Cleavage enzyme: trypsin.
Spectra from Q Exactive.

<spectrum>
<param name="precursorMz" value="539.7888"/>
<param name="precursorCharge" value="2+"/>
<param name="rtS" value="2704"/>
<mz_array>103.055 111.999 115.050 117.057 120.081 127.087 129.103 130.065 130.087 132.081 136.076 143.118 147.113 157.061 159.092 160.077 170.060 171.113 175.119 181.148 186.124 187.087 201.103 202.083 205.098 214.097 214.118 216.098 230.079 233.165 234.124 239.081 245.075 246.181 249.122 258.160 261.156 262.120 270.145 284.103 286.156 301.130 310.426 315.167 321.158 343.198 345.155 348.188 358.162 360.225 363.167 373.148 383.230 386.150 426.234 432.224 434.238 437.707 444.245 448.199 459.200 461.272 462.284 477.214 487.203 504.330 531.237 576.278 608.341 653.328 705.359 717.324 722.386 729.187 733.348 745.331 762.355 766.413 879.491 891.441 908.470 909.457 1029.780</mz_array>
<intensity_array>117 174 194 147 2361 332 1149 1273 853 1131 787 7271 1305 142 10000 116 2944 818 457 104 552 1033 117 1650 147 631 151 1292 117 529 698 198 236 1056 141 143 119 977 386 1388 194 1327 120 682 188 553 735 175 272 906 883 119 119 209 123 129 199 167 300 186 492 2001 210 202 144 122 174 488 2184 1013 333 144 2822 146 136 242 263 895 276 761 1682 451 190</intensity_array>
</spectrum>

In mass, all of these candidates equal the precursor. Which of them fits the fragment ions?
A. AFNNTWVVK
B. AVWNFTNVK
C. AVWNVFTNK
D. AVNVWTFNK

Option B.

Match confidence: almost certain
Peak assignments: immonium F = 120.081 | y1-18 = 129.103 | y1-17 = 130.087 | a2 = 143.118 | y1 = 147.113 | immonium W = 159.092 | b2 = 171.113 | int. NV-28 = 186.124 | int. NV = 214.118 | int. TN = 216.098 | int. NF-28 = 234.124 | y2 = 246.181 | int. FT = 249.122 | int. VW-28 = 258.160 | int. NF = 262.120 | int. VW = 286.156 | int. WN = 301.130 | int. TNV = 315.167 | y3-17 = 343.198 | int. NFT-18 = 345.155 | y3 = 360.225 | int. NFT = 363.167 | y4-17 = 444.245 | int. WNF = 448.199 | y4 = 461.272 | int. NFTN = 477.214 | y5 = 608.341 | y6-17 = 705.359 | y6 = 722.386 | y7-17 = 891.441 | y7 = 908.470